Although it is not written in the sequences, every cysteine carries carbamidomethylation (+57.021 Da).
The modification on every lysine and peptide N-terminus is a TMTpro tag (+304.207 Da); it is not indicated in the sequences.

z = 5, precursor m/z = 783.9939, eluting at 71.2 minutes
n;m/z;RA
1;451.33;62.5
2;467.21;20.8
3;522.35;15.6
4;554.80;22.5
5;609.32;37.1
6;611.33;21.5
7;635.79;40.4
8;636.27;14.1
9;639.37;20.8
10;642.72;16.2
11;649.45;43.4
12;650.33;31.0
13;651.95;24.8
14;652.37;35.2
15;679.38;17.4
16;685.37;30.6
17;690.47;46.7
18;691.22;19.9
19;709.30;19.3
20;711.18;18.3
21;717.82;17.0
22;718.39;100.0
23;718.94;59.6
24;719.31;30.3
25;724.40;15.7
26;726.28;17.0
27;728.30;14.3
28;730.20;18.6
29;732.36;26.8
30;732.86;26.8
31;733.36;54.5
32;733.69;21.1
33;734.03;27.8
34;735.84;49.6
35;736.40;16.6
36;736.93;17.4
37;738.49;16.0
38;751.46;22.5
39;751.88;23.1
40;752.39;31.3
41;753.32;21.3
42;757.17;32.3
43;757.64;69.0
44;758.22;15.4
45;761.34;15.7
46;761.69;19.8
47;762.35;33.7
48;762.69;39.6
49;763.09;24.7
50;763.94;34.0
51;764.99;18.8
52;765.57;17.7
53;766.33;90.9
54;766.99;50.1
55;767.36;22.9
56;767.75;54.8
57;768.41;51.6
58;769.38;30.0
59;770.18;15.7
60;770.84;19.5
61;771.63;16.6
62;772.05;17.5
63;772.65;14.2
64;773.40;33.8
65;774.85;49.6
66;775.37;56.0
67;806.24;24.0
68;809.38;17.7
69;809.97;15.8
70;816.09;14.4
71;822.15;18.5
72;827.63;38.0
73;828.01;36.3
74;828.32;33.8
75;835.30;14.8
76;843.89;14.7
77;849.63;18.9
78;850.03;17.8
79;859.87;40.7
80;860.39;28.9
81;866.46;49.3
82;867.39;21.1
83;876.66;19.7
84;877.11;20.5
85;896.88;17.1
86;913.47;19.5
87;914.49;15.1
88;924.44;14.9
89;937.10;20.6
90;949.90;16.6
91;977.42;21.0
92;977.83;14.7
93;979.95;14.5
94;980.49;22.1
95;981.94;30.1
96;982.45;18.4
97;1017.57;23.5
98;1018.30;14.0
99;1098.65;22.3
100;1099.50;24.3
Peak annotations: 866.46 y7; 924.44 y15 2+; 981.94 y16 2+ +D; 828.01 y20 3+; 718.39 b11 2+; 867.39 y7 M+1
Likeliest peptide: GIELAVRPHSAPEYEDETM(+15.99)TVYQIPIHSEQR
Confidence in the match: 99%
Other candidates: -
Formula: C165[13C]7H268N44[15N]2O56S
Precursor mass error: -2.6 ppm
Share of listed intensity explained: 9%
Cleavages seen: 4 of 30
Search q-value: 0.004
Protein: Zinc phosphodiesterase ELAC protein 2 (ELAC2, Q9BQ52)
Organism: Homo sapiens

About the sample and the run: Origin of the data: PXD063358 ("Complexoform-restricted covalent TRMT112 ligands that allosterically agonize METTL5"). The specimen is from Homo sapiens. Sample conditions: strain: Ramos; material: cells; extract: streptavidin enrichment of probe-labelled proteins (protein-directed ABPP); method: TMT multiplex, MS3, Orbitrap; multiplexed conditions: DMSO or competitors FWG-1A, FWG-1B, FWG-2A, FWG-2B (50 µM, 3 h) followed by alkyne probes FWG-3A, FWG-3B, FWG-4A, FWG-4B (10 µM, 1 h); fraction: 06. Digestion of the proteins employed trypsin. These are CID spectra. Fragment masses are of low resolution, good to about 0.5 m/z.